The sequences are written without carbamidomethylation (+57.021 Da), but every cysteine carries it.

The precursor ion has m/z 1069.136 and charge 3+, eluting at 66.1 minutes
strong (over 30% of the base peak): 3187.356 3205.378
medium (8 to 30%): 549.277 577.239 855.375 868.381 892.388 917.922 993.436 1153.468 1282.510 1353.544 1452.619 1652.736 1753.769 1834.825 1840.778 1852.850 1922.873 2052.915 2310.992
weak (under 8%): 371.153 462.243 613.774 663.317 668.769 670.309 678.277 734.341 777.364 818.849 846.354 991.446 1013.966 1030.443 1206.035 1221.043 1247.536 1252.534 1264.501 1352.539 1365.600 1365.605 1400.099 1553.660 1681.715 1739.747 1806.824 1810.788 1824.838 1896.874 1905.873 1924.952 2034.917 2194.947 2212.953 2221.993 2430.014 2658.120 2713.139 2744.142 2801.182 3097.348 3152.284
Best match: IEYSCIEGHYITGETVAECTDNNSWTR
P(correct): 99%
Alternative assignments: nothing close
Modified residues: only the fixed ones; Calculated monoisotopic mass: 3204.3764 Da; Bonds covered: 16 of 26; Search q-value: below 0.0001
Annotation:
| m/z | ion |
|---|---|
| 462.243 | y(3) |
| 549.277 | y(4) |
| 577.239 | y(9)++ |
| 663.317 | y(5) |
| 668.769 | y(11)-NH3++ |
| 777.364 | y(6) |
| 868.381 | b(15)-H2O++ |
| 892.388 | y(7) |
| 917.922 | b(16)-H2O++ |
| 993.436 | y(8) |
| 1153.468 | y(9) |
| 1252.534 | b(10) |
| 1264.501 | y(10)-H2O |
| 1282.510 | y(10) |
| 1353.544 | y(11) |
| 1365.605 | b(11) |
| 1452.619 | y(12) |
| 1553.660 | y(13) |
| 1652.736 | b(14) |
| 1739.747 | y(15) |
| 1753.769 | b(15) |
| 1824.838 | a(16) |
| 1834.825 | b(16)-H2O |
| 1840.778 | y(16) |
| 1852.850 | b(16) |
| 1905.873 | b(17)-H2O |
| 2034.917 | b(18)-H2O |
| 2052.915 | b(18) |
| 2194.947 | b(19)-H2O |
| 2212.953 | b(19) |
| 2310.992 | y(20) |
| 2713.139 | y(23) |
| 2744.142 | b(24) |
| 3205.378 | parent |

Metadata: Digest: trypsin. Acquired on timsTOF Pro.